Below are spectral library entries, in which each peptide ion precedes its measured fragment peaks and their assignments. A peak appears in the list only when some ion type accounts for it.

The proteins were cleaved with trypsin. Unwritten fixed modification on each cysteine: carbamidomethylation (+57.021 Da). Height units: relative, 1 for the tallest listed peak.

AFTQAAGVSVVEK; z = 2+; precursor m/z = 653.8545
101.071|0.151 imm Q
120.081|0.755 imm F
129.102|0.405 y1-18
130.086|0.221 y1-17
147.113|0.412 y1
191.118|0.757 a2
200.103|0.067 QA internal
212.103|0.167 TQ-18 internal
219.113|0.546 b2
228.134|0.062 AGV internal
230.113|0.627 TQ internal
231.113|0.124 FT-18 internal
249.123|0.189 FT internal
258.145|0.293 y2-18
276.155|0.284 y2
301.150|0.231 TQA internal
320.160|0.172 b3
343.197|0.061 GVSV internal
372.187|0.132 TQAA internal
375.223|0.429 y3
430.207|0.128 b4-18
448.219|0.111 b4
474.290|0.064 y4
485.272|0.210 y10-18^2
535.794|0.118 y11-18^2
561.323|0.410 y5
660.390|0.151 y6
717.413|0.712 y7
788.450|0.954 y8
859.487|1.000 y9
970.525|0.130 y10-17
987.542|0.213 y10
1088.595|0.226 y11
Confidence: near certain

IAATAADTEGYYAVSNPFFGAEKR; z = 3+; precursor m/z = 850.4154
120.081|0.405 imm F
136.075|0.734 imm Y
145.097|0.111 AT-28 internal
157.133|0.474 a2
173.092|0.201 AT internal
175.119|0.318 y1
185.128|1.000 b2
226.118|0.420 AAT-18 internal
244.128|0.163 AAT internal
256.165|0.236 b3
303.213|0.134 y2
315.165|0.248 AATA internal
339.201|0.192 b4-18
357.212|0.139 b4
410.238|0.141 b5-18
476.252|0.282 y8^2
560.314|0.273 y5
707.380|0.164 y6
951.503|0.790 y8
968.468|0.236 y17^2
1025.973|0.177 y18^2
1061.491|0.233 y19^2
1097.011|0.204 y20^2
1147.536|0.172 y21^2
1152.579|0.916 y10
1183.056|0.163 y22^2
1251.645|0.383 y11
1322.682|0.249 y12
1485.745|0.276 y13
Confidence: near certain

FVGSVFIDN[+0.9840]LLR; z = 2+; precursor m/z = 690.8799
120.081|0.994 imm F
175.118|0.232 y1
187.107|0.030 SV internal
199.180|0.037 LL-28 internal
219.148|1.000 a2
226.118|0.182 VGS-18 internal
227.175|0.042 LL internal
244.128|0.056 VGS internal
247.143|0.371 b2
261.159|0.040 FI internal
288.202|0.107 y2
304.165|0.112 b3
363.202|0.060 a4
373.187|0.188 b4-18
391.196|0.118 b4
401.285|0.781 y3
472.254|0.053 b5-18
498.301|0.046 y4-18
516.312|0.456 y4
631.339|0.301 y5
744.422|0.276 y6
891.490|0.733 y7
990.558|0.172 y8
1077.590|0.114 y9
1117.577|0.035 y10-17
1134.609|0.910 y10
Confidence: near certain

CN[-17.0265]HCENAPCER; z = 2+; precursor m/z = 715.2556
110.071|0.256 imm H
175.119|0.262 y1
367.118|0.325 a3
395.113|0.603 b3
527.147|0.314 a4
538.115|0.062 b4-17
544.217|0.105 y4-17
555.145|0.360 b4
561.243|1.000 y4
586.730|0.289 y9^2
626.725|0.062 y10-17^2
632.280|0.482 y5
684.184|0.195 b5
706.252|0.085 prec-18^2
706.741|0.619 prec-17^2
746.323|0.437 y6
781.199|0.064 b6-17
798.228|0.244 b6
869.264|0.369 b7
875.366|0.561 y7
1035.396|0.820 y8
Confidence: very likely